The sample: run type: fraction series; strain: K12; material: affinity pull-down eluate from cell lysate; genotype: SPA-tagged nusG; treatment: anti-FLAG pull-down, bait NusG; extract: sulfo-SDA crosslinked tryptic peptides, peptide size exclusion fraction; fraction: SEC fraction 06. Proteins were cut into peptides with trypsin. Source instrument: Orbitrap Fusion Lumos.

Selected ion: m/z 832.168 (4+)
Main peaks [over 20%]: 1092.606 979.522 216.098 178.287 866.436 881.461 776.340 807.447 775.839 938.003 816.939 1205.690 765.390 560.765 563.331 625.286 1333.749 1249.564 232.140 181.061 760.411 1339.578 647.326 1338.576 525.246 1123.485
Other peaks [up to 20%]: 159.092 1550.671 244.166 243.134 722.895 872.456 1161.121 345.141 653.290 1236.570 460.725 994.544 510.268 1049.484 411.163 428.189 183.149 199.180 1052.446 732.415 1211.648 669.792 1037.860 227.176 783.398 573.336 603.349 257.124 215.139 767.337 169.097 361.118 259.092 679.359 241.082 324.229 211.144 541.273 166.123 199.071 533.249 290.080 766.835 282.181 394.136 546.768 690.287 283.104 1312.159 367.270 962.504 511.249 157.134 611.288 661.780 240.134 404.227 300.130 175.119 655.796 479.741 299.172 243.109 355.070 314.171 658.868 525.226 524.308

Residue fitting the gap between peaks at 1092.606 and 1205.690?
The spacing of 113.084 matches leucine or isoleucine (L/I), whose residue mass is 113.084.

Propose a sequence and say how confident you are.
#1 SQEEFFHTFNALLEGNQQIILTSDRYPK (0.99)

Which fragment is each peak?
199.071 -> b2-NH3 | 199.180 -> internal LL-CO | 215.139 -> internal LT | 216.098 -> b2 | 227.176 -> internal LL | 241.082 -> internal EE-H2O | 243.109 -> internal NQ | 243.134 -> internal LE | 244.166 -> y2 | 257.124 -> internal QQ | 259.092 -> internal EE | 299.172 -> internal NAL | 300.130 -> internal GNQ | 345.141 -> b3 | 428.189 -> internal GNQQ | 533.249 -> internal FFHT | 563.331 -> y4 | 603.349 -> y10²⁺ | 658.868 -> y11-NH3²⁺ | 669.792 -> b11²⁺ | 722.895 -> y12-NH3²⁺ | 765.390 -> y6 | 816.939 -> y14²⁺ | 866.436 -> y7 | 872.456 -> y15-H2O²⁺ | 881.461 -> y15²⁺ | 938.003 -> y16²⁺ | 979.522 -> y8 | 994.544 -> y17²⁺ | 1092.606 -> y9 | 1205.690 -> y10 | 1333.749 -> y11 | 1338.576 -> b11 | 1339.578 -> b11 isotope

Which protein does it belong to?
Chromosomal replication initiator protein DnaA (dnaA, Q8XBZ3), residues 246 to 273.

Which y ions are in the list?
y2, y4, y6, y7, y8, y9, y10, y11, y14, y15, y16 and y17.